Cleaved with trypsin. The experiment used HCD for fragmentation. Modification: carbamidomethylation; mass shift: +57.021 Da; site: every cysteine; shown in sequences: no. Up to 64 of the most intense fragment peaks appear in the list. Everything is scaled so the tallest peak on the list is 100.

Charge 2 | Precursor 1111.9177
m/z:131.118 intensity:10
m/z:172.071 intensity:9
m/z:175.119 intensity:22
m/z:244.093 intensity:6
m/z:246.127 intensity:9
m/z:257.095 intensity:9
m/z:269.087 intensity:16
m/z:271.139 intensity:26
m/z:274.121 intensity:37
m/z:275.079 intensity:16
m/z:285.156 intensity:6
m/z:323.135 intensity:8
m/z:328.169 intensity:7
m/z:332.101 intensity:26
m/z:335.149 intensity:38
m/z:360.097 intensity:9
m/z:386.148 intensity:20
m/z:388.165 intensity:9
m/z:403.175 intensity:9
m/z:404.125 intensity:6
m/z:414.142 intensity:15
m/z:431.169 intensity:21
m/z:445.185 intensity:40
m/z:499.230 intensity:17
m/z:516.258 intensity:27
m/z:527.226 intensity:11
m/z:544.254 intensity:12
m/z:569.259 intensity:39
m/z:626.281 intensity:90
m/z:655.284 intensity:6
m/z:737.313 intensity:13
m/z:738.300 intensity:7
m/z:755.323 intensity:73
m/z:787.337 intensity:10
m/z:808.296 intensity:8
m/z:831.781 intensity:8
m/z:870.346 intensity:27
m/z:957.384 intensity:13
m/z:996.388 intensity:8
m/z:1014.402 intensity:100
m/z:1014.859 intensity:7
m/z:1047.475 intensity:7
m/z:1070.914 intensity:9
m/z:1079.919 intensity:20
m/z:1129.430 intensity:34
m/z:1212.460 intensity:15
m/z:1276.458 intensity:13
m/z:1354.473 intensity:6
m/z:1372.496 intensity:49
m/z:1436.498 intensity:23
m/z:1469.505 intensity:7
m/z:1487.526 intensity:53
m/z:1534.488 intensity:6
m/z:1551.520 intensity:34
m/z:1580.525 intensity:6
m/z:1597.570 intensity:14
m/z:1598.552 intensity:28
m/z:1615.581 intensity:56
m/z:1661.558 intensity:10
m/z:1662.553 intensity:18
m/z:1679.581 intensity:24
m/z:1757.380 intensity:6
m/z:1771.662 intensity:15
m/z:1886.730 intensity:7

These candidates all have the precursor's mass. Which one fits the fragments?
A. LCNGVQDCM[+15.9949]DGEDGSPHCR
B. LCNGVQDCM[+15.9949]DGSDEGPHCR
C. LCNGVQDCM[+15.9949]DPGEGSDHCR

LCNGVQDCM[+15.9949]DGSDEGPHCR, choice B. Count the b and y ions that match: 15 for A, 18 for B and 13 for C.

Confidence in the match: secure, 99%
Explained peaks: {"y9": 1014.40, "y5": 626.28, "y6": 755.32, "y14-CH4SO": 1615.58, "y13-CH4SO": 1487.53, "y12-CH4SO": 1372.50, "b4": 445.19, "y4": 569.26, "y2": 335.15, "b2": 274.12, "y10": 1129.43, "y13": 1551.52, "y7": 870.35, "a5": 516.26, "int. CNG": 332.10, "int. NGV": 271.14, "y14": 1679.58, "y12": 1436.50, "y1": 175.12, "int. CNGV": 431.17, "precursor-CH4SO++": 1079.92, "y14-NH3": 1662.55, "int. CN": 275.08, "y16-CH4SO": 1771.66, "y11-CH4SO": 1212.46, "y6-H2O": 737.31, "y11": 1276.46, "y8": 957.38, "b5": 544.25, "b5-NH3": 527.23, "b7": 787.34, "y14-H2O": 1661.56, "a2": 246.13, "int. NG": 172.07, "b3": 388.17, "y14-NH3++": 831.78, "y9-H2O": 996.39, "y6-NH3": 738.30, "b6-NH3": 655.28, "int. GVQ": 285.16, "y13-NH3": 1534.49, "int. QDC": 404.13, "int. QD": 244.09, "b14-NH3": 1580.53}